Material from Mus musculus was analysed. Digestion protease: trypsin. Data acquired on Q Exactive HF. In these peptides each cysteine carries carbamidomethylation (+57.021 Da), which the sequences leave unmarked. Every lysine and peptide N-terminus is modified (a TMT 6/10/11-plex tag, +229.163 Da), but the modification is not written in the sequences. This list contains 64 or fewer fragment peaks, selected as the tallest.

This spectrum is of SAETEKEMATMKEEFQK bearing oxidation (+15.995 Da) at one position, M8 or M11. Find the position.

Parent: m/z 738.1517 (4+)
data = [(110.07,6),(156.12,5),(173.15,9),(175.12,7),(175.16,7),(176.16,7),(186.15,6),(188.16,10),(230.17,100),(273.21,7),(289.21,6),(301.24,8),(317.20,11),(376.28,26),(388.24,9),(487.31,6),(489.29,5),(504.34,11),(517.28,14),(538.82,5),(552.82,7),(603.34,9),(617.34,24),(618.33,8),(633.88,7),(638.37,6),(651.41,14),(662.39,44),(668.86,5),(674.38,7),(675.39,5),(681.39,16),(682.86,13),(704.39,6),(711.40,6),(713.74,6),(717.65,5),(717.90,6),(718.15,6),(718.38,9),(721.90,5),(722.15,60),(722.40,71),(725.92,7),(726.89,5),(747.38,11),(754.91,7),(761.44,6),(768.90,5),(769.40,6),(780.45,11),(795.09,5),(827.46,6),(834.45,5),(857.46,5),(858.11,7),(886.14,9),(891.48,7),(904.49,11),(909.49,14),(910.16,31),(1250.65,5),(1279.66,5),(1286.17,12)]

Ion evidence (b8++ at 682.86, b9++ at 718.38 and b10++ at 768.90) fits M11, not M8. The answer is M11, corresponding to SAETEKEMATM(ox)KEEFQK.

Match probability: 0.99
Explained peaks:
ion	m/z
whole tag	230.17
a1+	289.21
b1+	317.20
y1+	376.28
b2+	388.24
y2-NH3+	487.31
a3+	489.29
y2+	504.34
b3+	517.28
b6++	552.82
b7++	617.34
b4+	618.33
y6++	633.88
y3+	651.41
b8++	682.86
b9++	718.38
p-CH4SO++++	722.15
p-CH4SO++++ iso1	722.40
b5+	747.38
b10++	768.90
b10++ iso1	769.40
y4+	780.45
y5-H2O+	891.48
y5+	909.49